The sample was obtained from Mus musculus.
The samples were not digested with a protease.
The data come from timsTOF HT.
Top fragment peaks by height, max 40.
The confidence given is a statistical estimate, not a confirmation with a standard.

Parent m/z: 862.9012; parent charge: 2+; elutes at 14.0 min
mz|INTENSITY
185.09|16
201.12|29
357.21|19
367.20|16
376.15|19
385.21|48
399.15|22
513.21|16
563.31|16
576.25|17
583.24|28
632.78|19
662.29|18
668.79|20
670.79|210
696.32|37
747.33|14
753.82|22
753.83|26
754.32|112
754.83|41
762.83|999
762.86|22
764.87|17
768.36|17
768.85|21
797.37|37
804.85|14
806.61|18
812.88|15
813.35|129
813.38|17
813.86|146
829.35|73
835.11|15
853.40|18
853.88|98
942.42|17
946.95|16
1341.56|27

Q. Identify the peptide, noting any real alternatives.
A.
#1 VTPSPDADLTQSHDAGN | 0.90

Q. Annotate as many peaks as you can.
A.
* 762.83 = y15++
* 670.79 = y13++
* 813.86 = y16++ M+1
* 813.35 = y16++
* 754.32 = y15-NH3++
* 853.88 = p-H2O++
* 829.35 = y8+
* 385.21 = b4+
* 753.83 = y15-H2O++
* 399.15 = int(PDAD)
* 357.21 = a4+
* 376.15 = y4+
* 662.29 = y13-NH3++
* 942.42 = y9+
* 768.36 = b15++
* 367.20 = b4-H2O+
* 513.21 = y5+
* 804.85 = y16-NH3++

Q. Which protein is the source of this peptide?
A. Golgin subfamily A member 2 (Golga2, Q921M4), residues 91 to 107.

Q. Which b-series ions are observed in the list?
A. b4 and b15.